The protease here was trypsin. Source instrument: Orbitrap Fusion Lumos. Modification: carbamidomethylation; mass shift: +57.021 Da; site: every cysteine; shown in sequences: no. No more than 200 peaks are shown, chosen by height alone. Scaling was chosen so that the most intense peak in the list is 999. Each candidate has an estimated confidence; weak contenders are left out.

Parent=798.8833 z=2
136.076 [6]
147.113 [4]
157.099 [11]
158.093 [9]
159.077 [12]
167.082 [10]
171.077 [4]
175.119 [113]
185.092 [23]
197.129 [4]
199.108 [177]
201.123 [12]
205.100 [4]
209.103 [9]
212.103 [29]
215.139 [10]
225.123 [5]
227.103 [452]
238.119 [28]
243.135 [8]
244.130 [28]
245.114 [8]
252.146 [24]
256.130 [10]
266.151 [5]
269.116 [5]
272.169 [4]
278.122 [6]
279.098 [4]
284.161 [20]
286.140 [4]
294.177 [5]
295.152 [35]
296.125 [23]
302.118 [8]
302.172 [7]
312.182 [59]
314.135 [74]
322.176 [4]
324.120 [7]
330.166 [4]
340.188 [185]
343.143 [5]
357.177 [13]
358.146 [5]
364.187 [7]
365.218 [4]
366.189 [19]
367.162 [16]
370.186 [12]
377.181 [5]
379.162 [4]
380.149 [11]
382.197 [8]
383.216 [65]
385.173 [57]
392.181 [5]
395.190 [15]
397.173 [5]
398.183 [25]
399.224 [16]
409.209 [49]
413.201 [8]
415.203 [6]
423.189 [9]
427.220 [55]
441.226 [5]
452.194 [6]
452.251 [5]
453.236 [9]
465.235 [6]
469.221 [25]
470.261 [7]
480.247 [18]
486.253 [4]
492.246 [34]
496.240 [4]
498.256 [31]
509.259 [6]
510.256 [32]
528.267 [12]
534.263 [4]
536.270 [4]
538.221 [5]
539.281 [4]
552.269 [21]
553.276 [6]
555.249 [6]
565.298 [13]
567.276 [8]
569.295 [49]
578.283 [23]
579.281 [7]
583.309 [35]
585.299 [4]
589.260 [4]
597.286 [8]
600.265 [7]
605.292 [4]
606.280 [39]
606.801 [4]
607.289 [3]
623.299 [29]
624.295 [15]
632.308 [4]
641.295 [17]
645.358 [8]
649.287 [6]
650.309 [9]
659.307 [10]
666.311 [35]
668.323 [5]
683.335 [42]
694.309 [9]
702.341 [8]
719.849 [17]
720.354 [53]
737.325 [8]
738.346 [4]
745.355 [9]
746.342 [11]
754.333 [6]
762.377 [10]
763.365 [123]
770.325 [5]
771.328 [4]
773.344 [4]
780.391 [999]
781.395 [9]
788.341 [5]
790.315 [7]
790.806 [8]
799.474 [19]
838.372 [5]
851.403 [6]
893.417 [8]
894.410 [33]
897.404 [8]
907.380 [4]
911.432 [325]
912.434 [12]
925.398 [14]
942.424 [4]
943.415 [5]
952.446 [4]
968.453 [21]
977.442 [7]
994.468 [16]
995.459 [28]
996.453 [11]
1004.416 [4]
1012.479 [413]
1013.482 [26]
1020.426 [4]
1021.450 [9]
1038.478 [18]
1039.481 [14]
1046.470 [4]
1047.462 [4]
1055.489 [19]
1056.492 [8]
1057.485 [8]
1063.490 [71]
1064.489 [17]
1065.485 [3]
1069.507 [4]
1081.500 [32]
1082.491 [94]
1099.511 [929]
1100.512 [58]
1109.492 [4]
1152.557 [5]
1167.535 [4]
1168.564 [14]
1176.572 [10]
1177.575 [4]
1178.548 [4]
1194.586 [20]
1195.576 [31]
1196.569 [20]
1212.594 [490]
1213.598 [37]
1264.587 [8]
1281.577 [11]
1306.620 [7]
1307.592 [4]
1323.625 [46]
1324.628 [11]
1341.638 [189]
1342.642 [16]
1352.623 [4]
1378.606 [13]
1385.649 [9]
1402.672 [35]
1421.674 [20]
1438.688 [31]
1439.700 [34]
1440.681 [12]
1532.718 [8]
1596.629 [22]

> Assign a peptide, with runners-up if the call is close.
#1 ASPELSTMPNWAHR (prob. 99%)

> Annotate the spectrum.
* 175.119 = y1 +R
* 312.182 = y2 +H
* 383.216 = y3 +A
* 569.295 = y4 +W
* 683.335 = y5 +N
* 780.391 = y6 +P
* 911.432 = y7 +M
* 1012.479 = y8 +T
* 1099.511 = y9 +S
* 1212.594 = y10 +L
* 606.801 = y10++
* 1341.638 = y11 +E
* 1438.688 = y12 +P
* 719.849 = y12++
* 763.365 = y13++ +S
* 159.077 = b2 +AS
* 256.130 = b3 +P
* 385.173 = b4 +E
* 498.256 = b5 +L
* 158.093 = y1-NH3
* 295.152 = y2-NH3
* 366.189 = y3-NH3
* 552.269 = y4-NH3
* 666.311 = y5-NH3
* 894.410 = y7-NH3
* 994.468 = y8-H2O
* 995.459 = y8-NH3
* 1081.500 = y9-H2O
* 1082.491 = y9-NH3
* 1194.586 = y10-H2O
* 1195.576 = y10-NH3
* 1323.625 = y11-H2O
* 1421.674 = y12-NH3
* 238.119 = b3-H2O
* 367.162 = b4-H2O
* 480.247 = b5-H2O
* 567.276 = b6-H2O
* 668.323 = b7-H2O
* 357.177 = a4
* 470.261 = a5
* 157.099 = internal SP-CO
* 167.082 = internal SP-H2O
* 185.092 = internal SP
* 199.108 = internal PE-CO
* 201.123 = internal LS
* 209.103 = internal AH
* 212.103 = internal PN
* 215.139 = internal EL-CO
* 225.123 = internal EL-H2O
* 227.103 = internal PE
* 243.135 = internal EL
* 284.161 = internal LST-H2O
* 296.125 = internal SPE-H2O
* 302.172 = internal LST
* 314.135 = internal SPE
* 322.176 = internal PEL-H2O
* 330.166 = internal ELS
* 340.188 = internal PEL
* 343.143 = internal MPN
* 398.183 = internal PNW
* 427.220 = internal SPEL
* 469.221 = internal PNWA
* 528.267 = internal PELST
* 606.280 = internal PNWAH
* 659.307 = internal PELSTM
* 553.276 = y4-NH3 isotope
* 607.289 = internal PNWAH isotope
* 781.395 = y6 isotope
* 912.434 = y7 isotope
* 1013.482 = y8 isotope
* 1100.512 = y9 isotope
* 1196.569 = y10-NH3 isotope
* 1213.598 = y10 isotope
* 1324.628 = y11-H2O isotope
* 1342.642 = y11 isotope
* 1439.700 = y12 isotope

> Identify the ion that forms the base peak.
The annotation at m/z 780.391 is y6, which stands for the last 6 residues (PNWAHR), charge 1+.

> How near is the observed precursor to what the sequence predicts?
Theoretical m/z = 798.8830, thus error = +0.4 ppm.

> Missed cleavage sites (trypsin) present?
Zero.

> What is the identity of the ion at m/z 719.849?
The peak at m/z 719.849 belongs to y12++, i.e. the last 12 residues (PELSTMPNWAHR), charge 2+.